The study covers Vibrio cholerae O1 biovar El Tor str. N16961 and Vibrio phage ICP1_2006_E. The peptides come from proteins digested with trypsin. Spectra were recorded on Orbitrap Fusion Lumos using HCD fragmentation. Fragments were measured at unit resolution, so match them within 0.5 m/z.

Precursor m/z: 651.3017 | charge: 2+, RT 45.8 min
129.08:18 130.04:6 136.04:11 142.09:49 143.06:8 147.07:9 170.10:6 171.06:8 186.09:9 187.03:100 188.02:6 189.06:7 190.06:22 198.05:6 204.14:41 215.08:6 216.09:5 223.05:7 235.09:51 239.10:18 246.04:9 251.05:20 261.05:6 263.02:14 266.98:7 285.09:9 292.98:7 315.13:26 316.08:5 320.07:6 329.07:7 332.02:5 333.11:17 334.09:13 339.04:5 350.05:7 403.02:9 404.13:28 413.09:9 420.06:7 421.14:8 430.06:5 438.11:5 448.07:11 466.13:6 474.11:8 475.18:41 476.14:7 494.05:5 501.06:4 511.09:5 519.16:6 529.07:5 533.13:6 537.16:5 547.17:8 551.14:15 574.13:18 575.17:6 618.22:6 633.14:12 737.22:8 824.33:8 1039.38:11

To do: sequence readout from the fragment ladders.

The precursor is at m/z 651.3017, its charge is 2+, and its neutral mass is 1300.589 Da.

y series, C-terminal residue first, counted from water plus a proton (19.018):
y1 147.07: +128.05 = K/Q
y2 204.14: +57.07 = G
y3 333.11: +128.97 = E
y4 404.13: +71.02 = A
y5 475.18: +71.05 = A
y6 574.13: +98.95 = V
y7 737.22: +163.09 = Y
y8 824.33: +87.11 = S
y ion 1039.38: +215.05 = a gap that could be K/Q + S, or N + T
From the final y ion to the full peptide (MH+): 262.22 = a gap that could be D + F, or D + M(+15.99), or M + M, or V + Y

With a proton (1.007) as the starting point, the b ladder from the N-terminus reads:
b2 263.02: +262.01 = a gap that could be D + F, or D + M(+15.99), or M + M, or V + Y
b3 320.07: +57.05 = G

The complement of y 824.33 lies 158.20 from b 320.07: a gap that could be A + S, or G + T

Putting the steps together: (262.01 Da)G(158.20 Da)SYVAAEG(K/Q). This is not a full sequence.

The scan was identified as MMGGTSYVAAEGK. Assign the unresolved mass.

Gap 262.01 -> MM (262.081)
Gap 158.20 -> GT (158.069)
Calculated mass 1300.579 Da; observed 1300.589 Da.

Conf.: secure
Peak assignments: 129.08 y(1)-H2O; 136.04 imm(Y); 147.07 y(1); 186.09 y(2)-H2O; 187.03 y(2)-NH3; 204.14 y(2); 235.09 a(2); 246.04 b(2)-NH3; 263.02 b(2); 315.13 y(3)-H2O; 320.07 b(3); 333.11 y(3); 404.13 y(4); 475.18 y(5); 476.14 y(5) isotope; 537.16 a(6); 547.17 b(6)-H2O; 574.13 y(6); 575.17 y(6) isotope; 737.22 y(7); 824.33 y(8); 1039.38 y(11)